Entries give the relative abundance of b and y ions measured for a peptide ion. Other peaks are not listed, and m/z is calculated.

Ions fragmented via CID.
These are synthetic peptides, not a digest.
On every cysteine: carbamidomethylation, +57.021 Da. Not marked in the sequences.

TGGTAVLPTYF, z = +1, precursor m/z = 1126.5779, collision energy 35
{329.150, 4} (y2)
{487.251, 8} (b6)
{527.250, 100} (y4)
{600.335, 60} (b7)
{640.334, 70} (y5)
{697.388, 4} (b8)
{739.403, 6} (y6)
{798.436, 12} (b9)
{810.440, 4} (y7)
{911.487, 2} (y8)
{961.499, 84} (b10)
{968.509, 5} (y9)

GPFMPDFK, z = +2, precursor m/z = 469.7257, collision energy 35
{147.113, 2} (y1)
{155.081, 12} (b2)
{294.181, 67} (y2)
{302.150, 26} (b3)
{392.689, 15} (y6++)
{409.208, 2} (y3)
{433.190, 40} (b4)
{441.215, 13} (y7++)
{506.261, 100} (y4)
{530.243, 1} (b5)
{637.301, 55} (y5)
{645.270, 55} (b6)
{784.370, 64} (y6)
{792.339, 4} (b7)

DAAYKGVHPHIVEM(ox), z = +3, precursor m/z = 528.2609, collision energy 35
{166.053, 6} (y1)
{187.071, 2} (b2)
{258.108, 2} (b3)
{295.096, 6} (y2)
{394.164, 3} (y3)
{421.172, 2} (b4)
{421.711, 7} (b8++)
{507.248, 40} (y4)
{517.758, 2} (y9++)
{538.767, 4} (b10++)
{581.805, 6} (y10++)
{595.309, 23} (b11++)
{644.844, 42} (b12++)
{663.337, 5} (y11++)
{698.856, 11} (y12++)
{705.357, 2} (b7)
{709.365, 100} (b13++)
{741.360, 4} (y6)
{842.416, 4} (b8)

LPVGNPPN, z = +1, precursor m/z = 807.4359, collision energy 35
{230.114, 2} (y2)
{310.213, 9} (b3)
{327.166, 100} (y3)
{441.209, 5} (y4)
{481.277, 48} (b5)
{498.231, 2} (y5)
{578.330, 9} (b6)
{597.299, 3} (y6)
{675.382, 2} (b7)
{694.352, 7} (y7)

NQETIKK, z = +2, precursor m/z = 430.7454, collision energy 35
{147.113, 18} (y1)
{243.109, 31} (b2)
{275.208, 10} (y2)
{309.695, 1} (y5++)
{357.693, 21} (b6++)
{372.151, 13} (b3)
{373.724, 24} (y6++)
{388.292, 8} (y3)
{473.199, 8} (b4)
{489.340, 30} (y4)
{586.283, 6} (b5)
{618.382, 100} (y5)
{714.378, 6} (b6)
{746.441, 6} (y6)

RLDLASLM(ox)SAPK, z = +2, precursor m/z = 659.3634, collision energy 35
{244.166, 46} (y2)
{385.219, 46} (b3)
{569.341, 8} (b5)
{769.457, 15} (b7)
{916.492, 8} (b8)
{933.507, 31} (y9)
{1074.561, 100} (b10)

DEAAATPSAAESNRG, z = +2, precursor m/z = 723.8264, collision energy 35
{245.077, 3} (b2)
{316.114, 6} (b3)
{387.151, 6} (b4)
{433.215, 4} (y4)
{444.712, 2} (y9++)
{458.188, 13} (b5)
{495.236, 5} (y10++)
{530.755, 3} (y11++)
{559.236, 36} (b6)
{562.258, 5} (y5)
{566.273, 5} (y12++)
{601.792, 10} (y13++)
{633.295, 8} (y6)
{666.313, 3} (y14++)
{686.310, 6} (b14++)
{704.332, 3} (y7)
{743.321, 1} (b8)
{791.364, 2} (y8)
{814.358, 4} (b9)
{885.395, 2} (b10)
{888.417, 100} (y9)
{989.465, 40} (y10)
{1014.437, 4} (b11)
{1060.502, 15} (y11)
{1131.539, 4} (y12)

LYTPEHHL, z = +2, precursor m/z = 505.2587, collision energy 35
{269.161, 5} (y2)
{277.155, 47} (b2)
{316.661, 5} (y5++)
{367.185, 65} (y6++)
{378.202, 54} (b3)
{406.220, 7} (y3)
{439.711, 30} (b7++)
{448.717, 29} (y7++)
{475.255, 4} (b4)
{535.262, 4} (y4)
{604.298, 3} (b5)
{632.315, 100} (y5)
{733.363, 88} (y6)
{741.357, 2} (b6)
{878.416, 3} (b7)
{896.426, 4} (y7)

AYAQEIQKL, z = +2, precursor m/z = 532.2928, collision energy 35
{235.108, 23} (b2)
{260.197, 36} (y2)
{306.145, 13} (b3)
{388.255, 14} (y3)
{415.243, 13} (y7++)
{434.203, 12} (b4)
{466.745, 100} (b8++)
{496.774, 7} (y8++)
{501.340, 15} (y4)
{563.246, 19} (b5)
{630.382, 15} (y5)
{676.330, 33} (b6)
{758.441, 17} (y6)
{804.389, 75} (b7)
{829.478, 59} (y7)
{932.484, 28} (b8)

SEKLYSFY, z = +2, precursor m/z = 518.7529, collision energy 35
{182.081, 53} (y1)
{217.082, 42} (b2)
{311.166, 2} (b5++)
{329.150, 21} (y2)
{345.177, 4} (b3)
{354.682, 7} (b6++)
{410.716, 2} (y6++)
{416.182, 21} (y3)
{428.216, 13} (b7++)
{458.261, 12} (b4)
{475.237, 1} (y7++)
{579.245, 12} (y4)
{621.324, 40} (b5)
{692.329, 8} (y5)
{708.356, 91} (b6)
{820.424, 33} (y6)
{855.425, 100} (b7)

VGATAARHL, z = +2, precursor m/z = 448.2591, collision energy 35
{157.097, 14} (b2)
{228.134, 13} (b3)
{269.161, 17} (y2)
{284.172, 7} (y5++)
{329.182, 8} (b4)
{334.696, 35} (y6++)
{370.214, 80} (y7++)
{382.712, 80} (b8++)
{398.725, 100} (y8++)
{400.219, 10} (b5)
{425.262, 40} (y3)
{471.256, 2} (b6)
{496.299, 63} (y4)
{567.336, 61} (y5)
{627.357, 20} (b7)
{668.384, 46} (y6)
{739.421, 11} (y7)
{764.416, 12} (b8)
{796.442, 12} (y8)

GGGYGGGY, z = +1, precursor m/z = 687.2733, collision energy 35
{239.103, 23} (y2)
{296.124, 9} (y3)
{335.135, 58} (b4)
{353.146, 88} (y4)
{392.156, 87} (b5)
{449.178, 96} (b6)
{506.199, 76} (b7)
{516.209, 99} (y5)
{573.230, 100} (y6)
{630.252, 8} (y7)